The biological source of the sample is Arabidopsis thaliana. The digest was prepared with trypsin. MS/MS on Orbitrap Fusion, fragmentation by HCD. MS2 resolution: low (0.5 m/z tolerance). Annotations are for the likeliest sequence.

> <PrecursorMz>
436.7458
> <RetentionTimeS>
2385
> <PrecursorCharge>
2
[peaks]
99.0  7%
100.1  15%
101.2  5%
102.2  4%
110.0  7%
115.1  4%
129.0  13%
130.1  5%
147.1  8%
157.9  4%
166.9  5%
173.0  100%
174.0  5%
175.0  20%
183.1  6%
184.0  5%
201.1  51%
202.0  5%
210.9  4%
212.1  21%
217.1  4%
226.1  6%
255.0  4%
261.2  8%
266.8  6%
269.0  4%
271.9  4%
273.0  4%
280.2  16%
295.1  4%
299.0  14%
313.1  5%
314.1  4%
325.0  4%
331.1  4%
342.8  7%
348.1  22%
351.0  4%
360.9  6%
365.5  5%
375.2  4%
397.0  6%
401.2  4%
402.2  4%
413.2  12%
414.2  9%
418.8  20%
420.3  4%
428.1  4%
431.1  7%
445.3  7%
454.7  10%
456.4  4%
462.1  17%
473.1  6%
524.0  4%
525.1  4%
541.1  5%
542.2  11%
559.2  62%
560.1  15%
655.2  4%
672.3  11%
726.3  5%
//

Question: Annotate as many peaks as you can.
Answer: 147.1 [y1]; 261.2 [y2]; 348.1 [y3]; 462.1 [y4]; 559.2 [y5]; 280.2 [y5 2+]; 672.3 [y6]; 201.1 [b2]; 726.3 [b7]; 129.0 [y1-H2O]; 331.1 [y3-NH3]; 542.2 [y5-NH3]; 183.1 [b2-H2O]; 173.0 [a2]; 560.1 [y5 isotope]

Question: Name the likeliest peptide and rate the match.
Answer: SLIPNSNK
Conf.: 99%